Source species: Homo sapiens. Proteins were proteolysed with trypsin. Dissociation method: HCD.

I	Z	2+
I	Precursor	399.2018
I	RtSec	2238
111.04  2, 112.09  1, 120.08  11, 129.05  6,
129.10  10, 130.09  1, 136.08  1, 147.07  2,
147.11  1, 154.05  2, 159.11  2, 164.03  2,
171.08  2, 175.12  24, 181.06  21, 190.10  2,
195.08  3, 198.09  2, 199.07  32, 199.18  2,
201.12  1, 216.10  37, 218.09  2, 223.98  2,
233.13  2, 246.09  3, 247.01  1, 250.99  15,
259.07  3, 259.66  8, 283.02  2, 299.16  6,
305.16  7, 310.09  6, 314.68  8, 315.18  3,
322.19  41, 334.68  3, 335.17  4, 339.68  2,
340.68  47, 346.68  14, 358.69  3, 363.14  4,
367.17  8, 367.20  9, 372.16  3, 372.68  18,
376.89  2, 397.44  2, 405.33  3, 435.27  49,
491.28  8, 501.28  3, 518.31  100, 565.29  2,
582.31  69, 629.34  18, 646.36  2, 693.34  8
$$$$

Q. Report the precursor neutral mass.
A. 796.389 Da, i.e. (m/z − 1.00728) × 2.

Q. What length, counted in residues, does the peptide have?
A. A total of 6 residues.

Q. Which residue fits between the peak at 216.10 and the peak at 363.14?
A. gap=147.04; residue=methionine (M) with oxidation; residue mass=147.04

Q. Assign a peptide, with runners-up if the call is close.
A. SQM[Oxidation]LFR - 95%

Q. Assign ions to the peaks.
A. 518.31 is y4-CH4SO | 582.31 is y4 | 435.27 is y3 | 322.19 is y2 | 216.10 is b2 | 199.07 is b2-NH3 | 175.12 is y1 | 120.08 is Imm-F | 367.20 is p-CH4SO++ | 693.34 is y5-NH3 | 305.16 is y2-NH3 | 363.14 is b3 | 198.09 is b2-H2O | 112.09 is Imm-R-NH3

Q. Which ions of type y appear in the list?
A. y1, y2, y3 and y4.

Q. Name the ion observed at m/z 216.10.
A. Ion: b2. m/z: 216.10. Corresponds to the first 2 residues (SQ), charge 1+.

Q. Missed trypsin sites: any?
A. It has none.

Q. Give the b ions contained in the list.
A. b2 and b3.